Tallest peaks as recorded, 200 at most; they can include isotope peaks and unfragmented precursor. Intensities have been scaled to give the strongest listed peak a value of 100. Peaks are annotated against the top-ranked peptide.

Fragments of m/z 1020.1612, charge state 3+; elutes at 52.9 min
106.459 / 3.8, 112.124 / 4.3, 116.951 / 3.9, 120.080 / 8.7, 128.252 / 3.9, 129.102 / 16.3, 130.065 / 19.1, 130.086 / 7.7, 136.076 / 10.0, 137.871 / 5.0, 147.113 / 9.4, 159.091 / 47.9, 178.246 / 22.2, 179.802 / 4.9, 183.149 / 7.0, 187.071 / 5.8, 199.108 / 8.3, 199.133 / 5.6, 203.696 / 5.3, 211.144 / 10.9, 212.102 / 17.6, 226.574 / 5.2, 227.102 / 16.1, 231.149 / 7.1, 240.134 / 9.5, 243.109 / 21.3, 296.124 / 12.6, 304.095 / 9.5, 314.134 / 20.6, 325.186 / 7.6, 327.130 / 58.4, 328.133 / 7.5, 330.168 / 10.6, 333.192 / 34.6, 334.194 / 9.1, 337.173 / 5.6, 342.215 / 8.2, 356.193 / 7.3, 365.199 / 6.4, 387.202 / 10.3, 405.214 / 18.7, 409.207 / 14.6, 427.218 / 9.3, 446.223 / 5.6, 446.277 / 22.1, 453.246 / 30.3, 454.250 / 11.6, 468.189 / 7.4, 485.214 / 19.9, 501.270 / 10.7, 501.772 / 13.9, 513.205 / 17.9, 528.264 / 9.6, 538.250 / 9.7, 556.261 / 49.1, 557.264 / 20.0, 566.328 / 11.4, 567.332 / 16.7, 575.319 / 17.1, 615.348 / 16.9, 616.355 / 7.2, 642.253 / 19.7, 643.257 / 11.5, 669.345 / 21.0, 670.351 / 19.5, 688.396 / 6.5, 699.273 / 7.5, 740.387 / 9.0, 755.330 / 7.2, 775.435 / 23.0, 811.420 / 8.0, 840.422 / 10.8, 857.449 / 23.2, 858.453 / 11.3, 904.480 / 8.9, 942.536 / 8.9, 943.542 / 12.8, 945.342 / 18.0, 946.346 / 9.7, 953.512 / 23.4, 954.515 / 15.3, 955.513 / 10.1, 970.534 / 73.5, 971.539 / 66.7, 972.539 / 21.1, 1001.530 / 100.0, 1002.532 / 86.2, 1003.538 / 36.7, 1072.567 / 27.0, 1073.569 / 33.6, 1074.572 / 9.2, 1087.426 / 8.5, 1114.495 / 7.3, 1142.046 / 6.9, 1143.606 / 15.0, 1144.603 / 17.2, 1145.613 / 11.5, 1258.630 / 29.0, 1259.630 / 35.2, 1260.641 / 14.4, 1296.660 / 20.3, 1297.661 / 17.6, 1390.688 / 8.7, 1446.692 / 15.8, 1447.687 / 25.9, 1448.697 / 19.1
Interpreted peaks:
- 147.11: y_1
- 333.19: y_2
- 446.28: y_3
- 575.32: y_4
- 775.44: y_6
- 904.48: y_7
- 1001.53: y_8
- 501.27: y_8^2
- 1072.57: y_9
- 1143.61: y_10
- 1258.63: y_11
- 1446.69: y_13
- 405.21: b_3
- 615.35: b_5
- 365.20: b_6^2
- 857.45: b_7
- 970.53: b_8
- 1296.66: b_11
- 129.10: y_1-H2O
- 130.09: y_1-NH3
- 240.13: b_2-H2O
- 387.20: b_3-H2O
- 356.19: b_6-H2O^2
- 840.42: b_7-NH3
- 953.51: b_8-NH3
- 942.54: a_8
- 183.15: int PI-CO
- 187.07: int EG
- 199.11: int PE-CO
- 211.14: int PI
- 212.10: int PN
- 227.10: int PE
- 243.11: int NQ
- 296.12: int PES-H2O
- 304.10: int GMD
- 314.13: int PES
- 325.19: int PIN
- 327.13: int PND
- 330.17: int ESL
- 427.22: int PESL
- 453.25: int PINQ
- 513.21: int PNDW
- 556.26: int PESLE
- 566.33: int PINQI
- 642.25: int PNDWE
- 669.35: int PESLEI
- 699.27: int PNDWEG
- 120.08: imm F
- 159.09: imm W
- 328.13: int PND M+1
- 334.19: y_2 M+1
- 454.25: int PINQ M+1
- 501.77: y_8^2 M+1
- 557.26: int PESLE M+1
- 567.33: int PINQI M+1
- 616.36: b_5 M+1
- 643.26: int PNDWE M+1
- 670.35: int PESLEI M+1
- 858.45: b_7 M+1
- 943.54: a_8 M+1
- 954.52: b_8-NH3 M+1
- 955.51: b_8-NH3 M+2
- 971.54: b_8 M+1
- 972.54: b_8 M+2
- 1002.53: y_8 M+1
- 1003.54: y_8 M+2
- 1073.57: y_9 M+1
- 1074.57: y_9 M+2
- 1144.60: y_10 M+1
- 1145.61: y_10 M+2
- 1259.63: y_11 M+1
- 1260.64: y_11 M+2
- 1297.66: b_11 M+1
- 1447.69: y_13 M+1
- 1448.70: y_13 M+2
Putative peptide: KEFPINQIPNDWEGMDAAPESLEIWK at M+1, high
Calculated mass: 3056.4590 Da; Matched intensity: 85%; Cleavages seen: 17 of 25

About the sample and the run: The sample under study is from Prevotella intermedia ATCC 25611 = DSM 20706. Recorded for this sample: strain: ATCC 25611. Enzyme: trypsin. Acquisition was done on Orbitrap Fusion Lumos.